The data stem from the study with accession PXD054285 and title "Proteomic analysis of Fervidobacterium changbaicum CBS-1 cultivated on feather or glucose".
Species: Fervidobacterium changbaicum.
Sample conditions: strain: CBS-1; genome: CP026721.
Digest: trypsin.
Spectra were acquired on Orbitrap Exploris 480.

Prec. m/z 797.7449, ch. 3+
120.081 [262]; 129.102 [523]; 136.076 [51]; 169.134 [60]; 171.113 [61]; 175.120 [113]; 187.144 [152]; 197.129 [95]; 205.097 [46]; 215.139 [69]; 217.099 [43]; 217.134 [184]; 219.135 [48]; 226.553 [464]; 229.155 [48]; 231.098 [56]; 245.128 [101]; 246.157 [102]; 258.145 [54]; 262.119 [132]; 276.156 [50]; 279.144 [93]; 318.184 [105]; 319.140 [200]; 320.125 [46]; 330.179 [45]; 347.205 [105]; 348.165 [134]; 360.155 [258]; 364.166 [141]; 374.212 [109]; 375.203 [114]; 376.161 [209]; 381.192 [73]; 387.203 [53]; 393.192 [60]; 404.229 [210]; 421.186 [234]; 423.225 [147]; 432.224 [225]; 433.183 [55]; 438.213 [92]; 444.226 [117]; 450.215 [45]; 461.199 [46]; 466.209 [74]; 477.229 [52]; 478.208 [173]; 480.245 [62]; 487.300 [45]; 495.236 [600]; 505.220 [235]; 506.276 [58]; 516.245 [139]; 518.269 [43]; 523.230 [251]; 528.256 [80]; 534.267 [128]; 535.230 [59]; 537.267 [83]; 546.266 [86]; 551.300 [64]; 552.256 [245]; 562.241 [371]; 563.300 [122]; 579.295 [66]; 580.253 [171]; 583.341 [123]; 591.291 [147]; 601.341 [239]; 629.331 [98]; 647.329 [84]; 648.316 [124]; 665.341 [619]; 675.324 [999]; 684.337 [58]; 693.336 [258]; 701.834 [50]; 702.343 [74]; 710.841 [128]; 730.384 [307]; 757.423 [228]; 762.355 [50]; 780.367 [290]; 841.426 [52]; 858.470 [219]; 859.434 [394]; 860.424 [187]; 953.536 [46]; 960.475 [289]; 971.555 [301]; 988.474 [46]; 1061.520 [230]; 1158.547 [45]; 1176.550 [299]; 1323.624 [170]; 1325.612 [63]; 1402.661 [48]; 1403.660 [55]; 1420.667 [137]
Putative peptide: TLKPVFGDLPFDTTEENLQAR (near certain)
Modifications: none | Formula: C107H167N27O35 | Monoisotopic mass: 2390.2118 Da | Precursor mass error: +0.5 ppm | Intensity explained: 29% | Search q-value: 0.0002 | From protein: Glutamine-dependent NAD(+) synthetase (nadE, A0ABX5QPR2) | Location: 393-413
Identified fragments:
* 859.43 = y7
* 730.38 = y6
* 971.56 = b9
* 1176.55 = y10
* 960.48 = y8
* 120.08 = imm(F)
* 360.16 = internal-PFD
* 601.34 = y5
* 1061.52 = y9
* 858.47 = b8
* 1323.62 = y11
* 187.14 = a2
* 516.25 = internal-PVFGD
* 1420.67 = y12
* 710.84 = y12++
* 175.12 = y1
* 374.21 = y3
* 246.16 = y2
* 629.33 = internal-PVFGDL
* 197.13 = b2-H2O
* 215.14 = b2
* 1403.66 = y12-NH3
* 841.43 = y7-H2O
* 701.83 = y12-H2O++
* 1402.66 = y12-H2O
* 320.13 = internal-FGD
* 953.54 = b9-H2O
* 487.30 = y4
* 1158.55 = y10-H2O